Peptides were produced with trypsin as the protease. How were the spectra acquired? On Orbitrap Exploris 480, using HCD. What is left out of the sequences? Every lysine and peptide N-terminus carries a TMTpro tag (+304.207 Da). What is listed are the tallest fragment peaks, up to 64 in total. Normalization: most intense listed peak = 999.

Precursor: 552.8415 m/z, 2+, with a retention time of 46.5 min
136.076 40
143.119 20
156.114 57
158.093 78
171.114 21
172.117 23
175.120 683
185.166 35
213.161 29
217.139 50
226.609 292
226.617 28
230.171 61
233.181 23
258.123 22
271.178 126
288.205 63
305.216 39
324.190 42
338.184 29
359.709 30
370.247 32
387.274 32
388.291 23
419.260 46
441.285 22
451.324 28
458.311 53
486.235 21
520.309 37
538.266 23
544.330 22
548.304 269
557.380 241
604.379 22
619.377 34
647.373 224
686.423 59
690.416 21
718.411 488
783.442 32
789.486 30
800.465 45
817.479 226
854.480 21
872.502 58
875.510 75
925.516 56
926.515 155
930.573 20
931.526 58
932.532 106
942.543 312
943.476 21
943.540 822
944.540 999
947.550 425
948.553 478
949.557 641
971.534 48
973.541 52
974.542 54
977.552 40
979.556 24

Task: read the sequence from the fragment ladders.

The precursor at m/z 552.8415, charge 2+, has a neutral mass of 1103.668 Da.

The y-ion series, read from the C-terminus, with a start of 19.018 (water plus a proton):
y1 175.120: +156.102 = R
y2 288.205: +113.085 = L/I
y3 387.274: +99.069 = V
y4 458.311: +71.037 = A
y5 557.380: +99.069 = V
y6 686.423: +129.043 = E
The whole peptide (MH+) lies 418.25 above the last y ion, matching N with the terminal +304.21

Beginning at a proton (1.007), read the b ions from the N-terminus:
b1 419.260: +418.253 = N with the terminal +304.21
b2 548.304: +129.044 = E
b3 647.373: +99.069 = V
b4 718.411: +71.038 = A
b5 817.479: +99.068 = V
b6 930.573: +113.094 = L/I
Delta (MH+ - H2O - last b): 156.09 = R

Match = NEVAVLR, mass (calc.) = 1103.662 Da. The mass differences alone cannot distinguish L from I.

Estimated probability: 0.99
Peaks accounted for:
y1-NH3	158.093
y1	175.120
y2-NH3	271.178
y2	288.205
intact tag	305.216
y3-NH3	370.247
y3	387.274
b1	419.260
y4-NH3	441.285
y4	458.311
a2	520.309
precursor-NH3(2+)	544.330
b2	548.304
y5	557.380
a3	619.377
b3	647.373
y6	686.423
a4	690.416
b4	718.411
a5	789.486
b5	817.479
b6	930.573